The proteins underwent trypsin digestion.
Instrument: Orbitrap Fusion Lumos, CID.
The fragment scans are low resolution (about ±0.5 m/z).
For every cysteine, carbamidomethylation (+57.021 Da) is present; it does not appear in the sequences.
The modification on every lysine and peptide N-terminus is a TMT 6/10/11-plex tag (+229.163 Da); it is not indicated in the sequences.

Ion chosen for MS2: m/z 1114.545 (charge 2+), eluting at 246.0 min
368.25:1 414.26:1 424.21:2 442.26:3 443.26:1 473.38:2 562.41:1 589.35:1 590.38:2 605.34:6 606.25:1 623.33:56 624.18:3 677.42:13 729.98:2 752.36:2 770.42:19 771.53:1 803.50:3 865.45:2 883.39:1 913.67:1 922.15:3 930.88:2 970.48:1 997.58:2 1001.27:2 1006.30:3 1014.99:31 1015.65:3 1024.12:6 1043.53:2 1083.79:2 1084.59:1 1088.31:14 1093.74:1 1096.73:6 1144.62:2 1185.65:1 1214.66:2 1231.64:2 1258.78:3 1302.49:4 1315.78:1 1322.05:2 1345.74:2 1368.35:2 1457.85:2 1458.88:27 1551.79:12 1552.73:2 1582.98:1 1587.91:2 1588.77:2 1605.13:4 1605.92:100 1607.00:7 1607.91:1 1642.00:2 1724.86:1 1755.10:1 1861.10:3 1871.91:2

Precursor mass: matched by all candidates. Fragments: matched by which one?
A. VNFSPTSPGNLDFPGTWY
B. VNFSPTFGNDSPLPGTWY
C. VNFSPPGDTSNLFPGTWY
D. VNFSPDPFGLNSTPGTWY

Choice C (VNFSPPGDTSNLFPGTWY). Matched b and y ion counts: 10 for A, 8 for B, 18 for C and 8 for D.

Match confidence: near certain
Explained peaks:
  368.25 y(2)
  590.38 b(3)
  605.34 y(5)-H2O
  606.25 y(5)-H2O iso1
  623.33 y(5)
  624.18 y(5) iso1
  677.42 b(4)
  770.42 y(6)
  771.53 y(6) iso1
  997.58 y(8)
  1015.65 a(8)
  1144.62 b(9)
  1214.66 b(10)-NH3
  1231.64 b(10)
  1345.74 b(11)
  1458.88 b(12)
  1551.79 y(14)
  1552.73 y(14) iso1
  1587.91 b(13)-H2O
  1605.92 b(13)
  1607.00 b(13) iso1
  1861.10 b(16)